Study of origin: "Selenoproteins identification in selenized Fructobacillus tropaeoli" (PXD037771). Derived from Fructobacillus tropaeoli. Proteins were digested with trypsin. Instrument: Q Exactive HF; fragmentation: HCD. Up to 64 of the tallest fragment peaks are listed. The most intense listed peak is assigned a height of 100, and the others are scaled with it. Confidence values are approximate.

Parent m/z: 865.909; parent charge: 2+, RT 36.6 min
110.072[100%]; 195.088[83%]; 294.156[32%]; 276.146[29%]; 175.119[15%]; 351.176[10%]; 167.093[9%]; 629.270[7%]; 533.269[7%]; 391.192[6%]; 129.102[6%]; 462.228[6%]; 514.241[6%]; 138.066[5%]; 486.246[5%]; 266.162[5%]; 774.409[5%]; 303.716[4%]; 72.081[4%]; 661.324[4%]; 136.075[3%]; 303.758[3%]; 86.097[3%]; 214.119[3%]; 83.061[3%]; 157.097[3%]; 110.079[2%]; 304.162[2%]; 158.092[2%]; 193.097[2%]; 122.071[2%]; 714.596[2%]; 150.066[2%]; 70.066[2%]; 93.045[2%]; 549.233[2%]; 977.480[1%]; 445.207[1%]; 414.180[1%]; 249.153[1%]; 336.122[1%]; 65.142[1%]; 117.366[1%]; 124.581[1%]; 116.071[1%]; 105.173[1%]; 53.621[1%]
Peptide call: HGVGYDNVDLQAASER
Match confidence: secure, 99%
Modifications: none
Elemental formula: C72H111N23O27
Calculated monoisotopic mass: 1729.8020 Da
Bond coverage: 12 of 15
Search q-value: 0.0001
Observed mass: 1729.803 Da
Stretches of unproven order: H1-G2, N7-D9
Peak labels:
| m/z | ion |
|---|---|
| 175.119 | y1 +R |
| 304.162 | y2 +E |
| 391.192 | y3 +S |
| 462.228 | y4 +A |
| 533.269 | y5 +A |
| 661.324 | y6 +Q |
| 774.409 | y7 +L |
| 195.088 | b2 +HG |
| 294.156 | b3 +V |
| 351.176 | b4 +G |
| 514.241 | b5 +Y |
| 629.270 | b6 +D |
| 158.092 | y1-NH3 |
| 445.207 | y4-NH3 |
| 486.246 | y9-NH3²⁺ |
| 276.146 | b3-H2O |
| 167.093 | a2 |
| 266.162 | a3 |
| 129.102 | int GV-CO |
| 157.097 | int GV |
| 214.119 | int NV |
| 336.122 | int GYD |
| 72.081 | imm. V |
| 86.097 | imm. L/I |
| 110.072 | imm. H |
| 136.075 | imm. Y |